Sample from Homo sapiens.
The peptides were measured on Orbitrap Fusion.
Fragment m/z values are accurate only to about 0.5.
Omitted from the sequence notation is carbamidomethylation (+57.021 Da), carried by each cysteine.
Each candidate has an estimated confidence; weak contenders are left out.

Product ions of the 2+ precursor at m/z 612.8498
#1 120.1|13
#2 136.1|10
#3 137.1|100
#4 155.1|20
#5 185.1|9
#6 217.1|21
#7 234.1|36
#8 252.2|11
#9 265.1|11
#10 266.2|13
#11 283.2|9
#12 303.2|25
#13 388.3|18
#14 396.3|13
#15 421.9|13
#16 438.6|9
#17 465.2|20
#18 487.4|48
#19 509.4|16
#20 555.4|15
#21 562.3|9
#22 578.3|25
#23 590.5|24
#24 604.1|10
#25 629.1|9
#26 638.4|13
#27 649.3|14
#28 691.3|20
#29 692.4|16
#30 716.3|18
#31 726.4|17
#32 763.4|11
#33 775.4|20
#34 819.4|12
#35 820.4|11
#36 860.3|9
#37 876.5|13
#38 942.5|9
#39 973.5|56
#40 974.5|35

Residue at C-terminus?
Lysine [K].

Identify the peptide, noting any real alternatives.
#1 DK(+8)PTHEILQK(+8) | 99%

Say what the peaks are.
- 137.1: y1-H2O
- 155.1: y1
- 234.1: b2-H2O
- 252.2: b2
- 265.1: y2-H2O
- 266.2: y2-NH3
- 283.2: y2
- 388.3: y6 2+
- 396.3: y3
- 438.6: y7 2+
- 487.4: y8 2+
- 509.4: y4
- 555.4: y9 2+
- 638.4: y5
- 716.3: b6
- 775.4: y6
- 876.5: y7
- 942.5: b8
- 973.5: y8
- 974.5: y8 isotope

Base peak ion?
It is y1-H2O at m/z 137.1: the last residue (K), charge 1+ after loss of water.

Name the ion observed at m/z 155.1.
It is y1 at m/z 155.1: the last residue (K), charge 1+.

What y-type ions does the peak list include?
y1, y2, y3, y4, y5, y6, y7, y8 and y9.